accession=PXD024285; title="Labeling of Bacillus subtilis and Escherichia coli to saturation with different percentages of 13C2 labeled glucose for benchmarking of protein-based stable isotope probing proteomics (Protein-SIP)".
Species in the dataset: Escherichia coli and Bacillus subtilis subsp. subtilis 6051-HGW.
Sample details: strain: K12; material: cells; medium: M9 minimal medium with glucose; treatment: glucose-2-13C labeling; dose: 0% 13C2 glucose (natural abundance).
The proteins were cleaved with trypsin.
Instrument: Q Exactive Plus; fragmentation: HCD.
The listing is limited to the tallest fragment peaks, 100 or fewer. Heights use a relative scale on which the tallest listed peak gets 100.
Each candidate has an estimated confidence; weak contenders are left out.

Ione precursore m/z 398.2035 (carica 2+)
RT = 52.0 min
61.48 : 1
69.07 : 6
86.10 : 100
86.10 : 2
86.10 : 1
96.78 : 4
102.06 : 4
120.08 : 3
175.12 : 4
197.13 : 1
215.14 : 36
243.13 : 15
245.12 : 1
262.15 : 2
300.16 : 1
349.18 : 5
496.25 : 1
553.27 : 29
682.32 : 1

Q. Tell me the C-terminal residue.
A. R (arginine).

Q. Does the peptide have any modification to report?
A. None to report.

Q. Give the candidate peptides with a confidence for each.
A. IEGFSSR (confidence 0.99)

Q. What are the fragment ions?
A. {"86.10": "immonium L/I", "102.06": "immonium E", "120.08": "immonium F", "175.12": "y1", "215.14": "a2", "243.13": "b2", "245.12": "y2-NH3", "262.15": "y2", "300.16": "b3", "349.18": "y3", "496.25": "y4", "553.27": "y5", "682.32": "y6"}